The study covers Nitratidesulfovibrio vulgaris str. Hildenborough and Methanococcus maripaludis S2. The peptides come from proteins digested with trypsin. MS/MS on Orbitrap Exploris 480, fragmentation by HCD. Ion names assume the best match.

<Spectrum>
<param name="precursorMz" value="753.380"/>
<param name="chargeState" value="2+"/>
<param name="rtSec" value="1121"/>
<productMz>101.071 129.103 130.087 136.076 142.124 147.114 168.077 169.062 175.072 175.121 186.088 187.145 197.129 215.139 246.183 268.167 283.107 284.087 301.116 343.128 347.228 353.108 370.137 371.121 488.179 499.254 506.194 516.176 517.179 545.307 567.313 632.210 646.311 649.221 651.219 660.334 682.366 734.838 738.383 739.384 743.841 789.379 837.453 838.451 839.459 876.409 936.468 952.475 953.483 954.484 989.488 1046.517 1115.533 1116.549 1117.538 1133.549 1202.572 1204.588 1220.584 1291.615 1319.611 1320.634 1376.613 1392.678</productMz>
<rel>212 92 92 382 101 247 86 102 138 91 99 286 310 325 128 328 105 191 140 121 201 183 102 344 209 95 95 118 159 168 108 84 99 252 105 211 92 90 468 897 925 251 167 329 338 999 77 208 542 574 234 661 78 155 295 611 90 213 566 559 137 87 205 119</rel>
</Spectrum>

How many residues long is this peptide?
Number of residues: 14.

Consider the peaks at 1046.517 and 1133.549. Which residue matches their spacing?
A residue mass of 87.032, that of serine (S), matches the observed gap of 87.032.

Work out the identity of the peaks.
101.071 [Q immonium] | 175.121 [y1] | 187.145 [a2] | 197.129 [b2-H2O] | 215.139 [b2] | 268.167 [b3-H2O] | 499.254 [b6-H2O] | 545.307 [y4] | 646.311 [y12²⁺] | 660.334 [y5] | 789.379 [y6] | 876.409 [y7] | 989.488 [y8] | 1046.517 [y9] | 1115.533 [y10-H2O] | 1133.549 [y10] | 1202.572 [y11-H2O] | 1220.584 [y11] | 1291.615 [y12] | 1392.678 [y13]

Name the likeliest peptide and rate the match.
ITASSGLSEDEIQR
Match confidence: confident, 99%
Likely interfering peptide: QGDSYDVGNGYTVK, charge 2, m/z 751.84; its peaks: 147.114 [y1] | 186.088 [b2] | 246.183 [y2] | 301.116 [b3] | 347.228 [y3] | 567.313 [y5] | 738.383 [y7] | 837.453 [y8] | 952.475 [y9]